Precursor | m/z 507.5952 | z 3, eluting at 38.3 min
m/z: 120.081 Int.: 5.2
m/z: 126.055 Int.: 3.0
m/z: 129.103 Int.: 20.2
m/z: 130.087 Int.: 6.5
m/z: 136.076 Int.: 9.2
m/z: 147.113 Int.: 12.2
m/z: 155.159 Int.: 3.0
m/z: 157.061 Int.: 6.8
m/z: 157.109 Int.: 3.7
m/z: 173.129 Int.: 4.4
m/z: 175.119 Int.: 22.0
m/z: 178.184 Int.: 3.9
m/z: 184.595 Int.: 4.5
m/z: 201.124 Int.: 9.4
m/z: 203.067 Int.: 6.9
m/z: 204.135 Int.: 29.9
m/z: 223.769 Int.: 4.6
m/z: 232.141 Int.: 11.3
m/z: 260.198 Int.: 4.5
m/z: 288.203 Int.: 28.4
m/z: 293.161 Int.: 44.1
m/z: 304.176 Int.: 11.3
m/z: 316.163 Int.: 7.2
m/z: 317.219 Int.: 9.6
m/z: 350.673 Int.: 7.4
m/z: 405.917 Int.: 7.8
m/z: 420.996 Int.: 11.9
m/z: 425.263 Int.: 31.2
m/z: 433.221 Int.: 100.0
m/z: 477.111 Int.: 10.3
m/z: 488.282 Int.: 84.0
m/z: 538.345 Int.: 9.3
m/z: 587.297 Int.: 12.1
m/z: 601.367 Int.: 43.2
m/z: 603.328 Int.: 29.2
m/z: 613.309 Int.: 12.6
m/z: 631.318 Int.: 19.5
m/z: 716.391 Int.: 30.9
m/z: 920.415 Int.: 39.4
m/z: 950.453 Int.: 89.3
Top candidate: RFEPTSSDLGNIGK - near certain
Chemical formula: C65H105N19O23
Calculated mass: 1519.7631 Da
Matched intensity: 59%
Cleavages seen: 9 of 13
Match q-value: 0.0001
Protein's organism: Plasmodium falciparum
Observed mass: 1519.764 Da
Order not fixed by the main ion series: R1-F2, P4-T5, G10-N11
Fragment assignments:
147.113: y1+
204.135: y2+
317.219: y3+
488.282: y5+
601.367: y6+
716.391: y7+
304.176: b2+
433.221: b3+
631.318: b5+
316.163: b5++
920.415: b8+
129.103: y1-H2O+
130.087: y1-NH3+
613.309: b5-H2O+
350.673: b6-H2O++
603.328: a5+
203.067: internal SD
120.081: imm(F)

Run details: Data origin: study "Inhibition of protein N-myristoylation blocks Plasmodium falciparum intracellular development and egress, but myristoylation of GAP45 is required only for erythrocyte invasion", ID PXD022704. Sample: Plasmodium falciparum 3D7. Experimental condition: strain: 3D7; material: schizont-stage parasites (saponin-lysed infected erythrocytes); treatment: vehicle (DMSO); time: 11 hours labelling, 34 to 45 hours post-invasion; medium: RPMI 1640 with Albumax II; extract: YnMyr-labelled proteins, neutravidin enriched. Enzymatic digestion was performed using trypsin. Spectra from Q Exactive.